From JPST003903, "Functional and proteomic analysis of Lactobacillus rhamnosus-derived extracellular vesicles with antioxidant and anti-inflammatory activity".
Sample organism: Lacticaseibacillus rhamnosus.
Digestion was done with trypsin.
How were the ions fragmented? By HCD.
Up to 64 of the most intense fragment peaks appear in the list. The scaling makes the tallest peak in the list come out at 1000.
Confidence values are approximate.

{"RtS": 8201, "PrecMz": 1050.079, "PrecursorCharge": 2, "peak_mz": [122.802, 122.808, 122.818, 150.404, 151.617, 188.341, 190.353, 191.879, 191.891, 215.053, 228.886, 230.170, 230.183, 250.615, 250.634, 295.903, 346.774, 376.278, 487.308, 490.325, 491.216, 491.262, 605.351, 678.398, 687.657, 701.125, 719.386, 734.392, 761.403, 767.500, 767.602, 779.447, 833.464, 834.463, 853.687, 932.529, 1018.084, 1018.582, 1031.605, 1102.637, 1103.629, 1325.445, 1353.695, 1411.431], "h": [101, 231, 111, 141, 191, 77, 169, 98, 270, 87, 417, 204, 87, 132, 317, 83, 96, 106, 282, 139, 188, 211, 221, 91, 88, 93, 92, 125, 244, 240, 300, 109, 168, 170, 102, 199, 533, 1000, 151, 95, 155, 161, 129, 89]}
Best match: [TMT6plex]-LFDEVVVAAM[Oxidation]TNTSK[TMT6plex]
Confidence: near certain, 99%
Modified residues: a TMT 6/10/11-plex tag on the N-terminus, oxidation on M10 and a TMT 6/10/11-plex tag on K15; Elemental formula: C87[13C]8H157N19[15N]2O29S; Monoisotopic mass: 2098.1386 Da; Share of listed intensity explained: 42%; Bond coverage: 10 of 14; Order taken from the database: L1-F2, A9-M10, N12-S14
Labelled peaks:
parent-CH4SO^2+ 13C: 1018.582
parent-CH4SO^2+: 1018.084
b3: 605.351
tag ion: 230.170
b6: 932.529
b5 13C: 834.463
b5: 833.464
y9-CH4SO: 1103.629
b7: 1031.605
b2: 490.325
b4: 734.392
y5: 779.447
y1: 376.278
b8: 1102.637
y4: 678.398